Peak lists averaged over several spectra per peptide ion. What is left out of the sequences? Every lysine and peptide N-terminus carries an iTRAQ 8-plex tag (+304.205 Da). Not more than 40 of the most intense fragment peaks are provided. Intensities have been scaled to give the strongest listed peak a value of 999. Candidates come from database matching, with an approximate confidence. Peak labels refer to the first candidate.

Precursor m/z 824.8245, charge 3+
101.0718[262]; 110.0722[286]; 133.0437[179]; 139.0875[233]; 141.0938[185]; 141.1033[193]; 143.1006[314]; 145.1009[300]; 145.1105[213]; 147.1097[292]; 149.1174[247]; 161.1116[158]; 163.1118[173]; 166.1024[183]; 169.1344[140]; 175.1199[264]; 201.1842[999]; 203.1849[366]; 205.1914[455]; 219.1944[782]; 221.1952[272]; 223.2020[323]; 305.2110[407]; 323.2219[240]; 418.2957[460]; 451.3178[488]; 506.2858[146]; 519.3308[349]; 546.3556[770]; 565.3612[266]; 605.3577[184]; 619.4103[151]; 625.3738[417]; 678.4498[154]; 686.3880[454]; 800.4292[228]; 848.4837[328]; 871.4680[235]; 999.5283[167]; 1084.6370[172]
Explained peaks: {"451.32": "y1 +K", "565.36": "y2 +N", "678.45": "y3 +I", "506.29": "b2 +SN", "605.36": "b3 +V", "519.33": "b4^2+ +K", "625.37": "b6^2+ +PD", "848.48": "b10^2+", "305.21": "whole tag"}
Match: SNVKPDLFADVINK 99%
Species: Escherichia coli

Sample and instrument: The sample analysed here came from Escherichia coli. Peptide fragmentation: HCD.